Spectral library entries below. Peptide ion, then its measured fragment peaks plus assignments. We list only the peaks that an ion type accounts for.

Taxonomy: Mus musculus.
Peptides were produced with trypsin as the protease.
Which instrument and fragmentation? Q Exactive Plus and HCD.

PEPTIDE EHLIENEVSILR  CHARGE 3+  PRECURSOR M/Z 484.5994
102.055 192 a1
110.071 187 immonium H
158.092 65 y1-NH3
175.119 346 y1
249.098 119 b2-H2O
267.108 201 b2
271.175 96 y2-NH3
288.203 153 y2
362.182 105 b3-H2O
380.192 293 b3
401.287 101 y3
488.318 999 y4
493.278 126 b4
587.386 242 y5
622.318 92 b5
736.361 117 b6
865.400 131 b7
Confidence: 0.99

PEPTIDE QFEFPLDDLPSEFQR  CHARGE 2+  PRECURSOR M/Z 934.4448
175.118 257 y1
183.149 66 int(PL-CO)
185.091 58 int(PS)
201.122 68 int(LD-CO)
211.144 52 int(PL)
229.117 69 int(LD)
248.139 173 a2
258.123 89 b2-H2O
259.107 176 b2-NH3
276.134 200 b2
277.117 69 int(FE)
326.169 68 int(PLD)
387.165 95 b3-H2O
388.150 215 b3-NH3
405.176 325 b3
441.196 160 int(PLDD)
534.231 96 b4-H2O
763.372 550 y6
876.453 366 y7
925.938 69 p-NH3 2+
991.482 245 y8
1106.504 200 y9
1316.645 999 y11
1463.710 219 y12
Confidence: 0.99

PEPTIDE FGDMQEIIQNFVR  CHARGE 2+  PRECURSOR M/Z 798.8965
120.081 551 immonium F
175.118 238 y1
177.102 37 a2
205.096 111 b2
219.080 66 int(DM-CO)
247.074 49 int(DM)
258.108 89 int(QE)
260.106 144 int(MQ)
274.186 86 y2
320.123 999 b3
371.193 39 int(QEI)
389.148 75 int(MQE)
421.255 112 y3
423.168 56 a4
451.164 70 b4
518.270 46 y4-NH3
535.297 252 y4
562.194 67 b5-NH3
564.810 74 y9-H2O 2+
579.219 56 b5
646.331 74 y5-NH3
663.355 537 y5
690.250 42 b6-H2O
691.239 41 b6-NH3
708.263 74 b6
759.416 37 y6-NH3
776.439 954 y6
821.349 44 b7
889.523 712 y7
1000.557 69 y8-H2O
1018.565 893 y8
1129.596 183 y9-NH3
1146.623 521 y9
1277.661 120 y10
1392.699 42 y11
1449.714 59 y12
Confidence: 0.99

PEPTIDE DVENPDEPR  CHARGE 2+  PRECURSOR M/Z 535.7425
84.045 141 immonium E-H2O
88.040 143 a1
102.055 112 immonium E
175.119 234 y1
187.107 999 a2
215.102 363 b2
272.171 458 y2
307.149 182 y5 2+
344.145 78 b3
401.214 159 y3
516.240 77 y4
613.293 672 y5
727.334 285 y6
856.378 272 y7
Confidence: 0.99

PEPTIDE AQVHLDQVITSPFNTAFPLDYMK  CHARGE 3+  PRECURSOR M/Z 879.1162
183.149 159 int(PL-CO)
197.128 133 int(IT-H2O)
200.103 103 b2
211.144 97 int(PL)
215.139 89 int(IT)
216.098 144 int(NT)
217.133 255 int(PF-CO)
245.128 172 int(PF)
326.170 177 int(PLD)
359.171 200 int(PFN)
436.233 137 b4
441.216 157 y3
460.219 89 int(PFNT)
549.314 136 b5
556.243 144 y4
664.339 122 b6
713.843 86 y12-NH3 2+
748.367 90 y6-H2O
766.379 918 y6
792.401 592 b7
863.474 109 a8
891.467 999 b8
913.446 568 y7
984.484 314 y8
1004.552 362 b9
1085.536 185 y9
1087.591 150 b10-H2O
1088.581 83 b10-NH3
1105.594 85 b10
1174.617 175 b11-H2O
1192.624 126 b11
1199.573 226 y10
1346.637 100 y11
1426.677 85 y12-NH3
1443.699 215 y12
Confidence: 0.99

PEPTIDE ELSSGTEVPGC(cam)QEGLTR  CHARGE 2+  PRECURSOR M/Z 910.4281
175.119 23 y1
201.122 18 int(LS)
215.138 80 a2
243.133 43 b2
276.166 20 y2
312.154 25 b3-H2O
330.165 16 b3
446.271 62 y4
456.207 17 b5-H2O
509.242 55 y9 2+
557.256 45 b6-H2O
686.298 27 b7-H2O
703.376 21 y6
785.367 18 b8-H2O
920.433 26 y8
1000.459 43 y9-NH3
1017.476 999 y9
1116.550 124 y10
1245.590 61 y11
1346.625 26 y12
1403.665 45 y13
1404.656 50 y13 iso1
1490.681 27 y14
1577.710 18 y15
Confidence: 0.99